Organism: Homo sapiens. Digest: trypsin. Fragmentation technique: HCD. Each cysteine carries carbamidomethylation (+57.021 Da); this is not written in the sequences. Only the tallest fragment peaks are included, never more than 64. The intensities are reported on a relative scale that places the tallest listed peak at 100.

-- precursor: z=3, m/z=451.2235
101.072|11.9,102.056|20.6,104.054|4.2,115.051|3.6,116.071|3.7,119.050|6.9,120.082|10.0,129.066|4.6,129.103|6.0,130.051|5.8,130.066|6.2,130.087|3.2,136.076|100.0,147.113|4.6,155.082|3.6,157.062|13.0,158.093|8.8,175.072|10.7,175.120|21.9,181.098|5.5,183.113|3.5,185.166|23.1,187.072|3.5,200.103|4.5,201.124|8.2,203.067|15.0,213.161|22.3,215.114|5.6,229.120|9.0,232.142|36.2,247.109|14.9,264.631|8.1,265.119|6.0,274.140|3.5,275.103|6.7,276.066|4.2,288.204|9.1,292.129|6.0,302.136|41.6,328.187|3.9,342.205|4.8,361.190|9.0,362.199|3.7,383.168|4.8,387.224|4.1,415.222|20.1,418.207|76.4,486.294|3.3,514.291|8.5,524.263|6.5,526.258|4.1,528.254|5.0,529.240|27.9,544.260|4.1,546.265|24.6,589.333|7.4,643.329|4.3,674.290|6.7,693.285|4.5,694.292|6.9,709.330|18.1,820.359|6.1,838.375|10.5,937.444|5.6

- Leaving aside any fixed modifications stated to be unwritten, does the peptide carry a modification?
  No, none to report.

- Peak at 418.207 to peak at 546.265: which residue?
  The interval measures 128.058 and matches glutamine (Q), residue mass 128.059.

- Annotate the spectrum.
  - 136.08: immonium Y
- 418.21: y4
- 302.14: b3
- 232.14: y2
- 529.24: y5-NH3
- 546.27: y5
- 185.17: internal VL-CO
- 213.16: internal VL
- 175.12: y1
- 102.06: immonium E
- 415.22: b4
- 709.33: y6
- 203.07: b2
- 101.07: immonium Q
- 175.07: a2
- 838.38: y7
- 229.12: internal VE
- 158.09: y1-NH3
- 514.29: b5
- 201.12: internal VE-CO
- 264.63: y5-H2O²⁺
- 820.36: y7-H2O
- 292.13: internal YQ
- 937.44: y8
- 215.11: y2-NH3
- 181.10: y3²⁺
- 528.25: y5-H2O
- 342.21: internal LVE
- 643.33: b6
- 387.22: a4
- 328.19: internal DVL
- 187.07: internal GE
- 274.14: a3
- 486.29: a5

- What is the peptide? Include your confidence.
  - SDVLVEYQGEGR (0.99)

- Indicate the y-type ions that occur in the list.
  y1, y2, y3, y4, y5, y6, y7 and y8.

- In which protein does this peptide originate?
  N-acetylglucosamine-6-sulfatase (GNS, P15586), residues 410 to 421.

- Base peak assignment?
  The ion at m/z 136.076 is immonium Y, corresponding to the immonium ion of tyrosine.

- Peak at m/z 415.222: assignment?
  The ion at m/z 415.222 is b4, corresponding to the first 4 residues (SDVL), charge 1+.